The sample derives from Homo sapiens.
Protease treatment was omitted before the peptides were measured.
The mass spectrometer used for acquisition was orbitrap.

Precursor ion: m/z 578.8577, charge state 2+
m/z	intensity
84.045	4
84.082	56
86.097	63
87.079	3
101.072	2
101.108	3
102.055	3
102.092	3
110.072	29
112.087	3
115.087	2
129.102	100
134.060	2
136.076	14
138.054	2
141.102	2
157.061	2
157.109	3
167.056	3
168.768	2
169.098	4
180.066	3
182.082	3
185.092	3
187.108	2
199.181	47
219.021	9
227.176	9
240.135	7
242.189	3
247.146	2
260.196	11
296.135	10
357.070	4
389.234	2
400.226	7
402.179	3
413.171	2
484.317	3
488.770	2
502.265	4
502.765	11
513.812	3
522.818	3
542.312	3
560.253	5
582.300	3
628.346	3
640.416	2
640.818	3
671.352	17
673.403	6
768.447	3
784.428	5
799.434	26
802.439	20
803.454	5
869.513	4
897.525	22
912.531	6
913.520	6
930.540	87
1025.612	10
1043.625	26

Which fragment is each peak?
260.20 is y2 +KL, 389.23 is y3 +E, 673.40 is y5 +RQ, 802.44 is y6 +E, 930.54 is y7 +K, 1043.63 is y8 +L, 227.18 is b2 +LL, 484.32 is b4 +KE, 640.42 is b5 +R, 897.53 is b7 +QE, 1025.61 is b8 +K, 242.19 is y2-H2O, 784.43 is y6-H2O, 912.53 is y7-H2O, 913.52 is y7-NH3, 199.18 is a2, 84.05 is imm E-H2O, 84.08 is imm K-NH3, 86.10 is imm L/I, 101.07 is imm Q, 101.11 is imm K, 102.06 is imm E, 112.09 is imm R-NH3

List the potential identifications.
* LLKERQEKL (confidence 99%)

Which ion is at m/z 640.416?
The ion at m/z 640.416 is b5, corresponding to the first 5 residues (LLKER), charge 1+.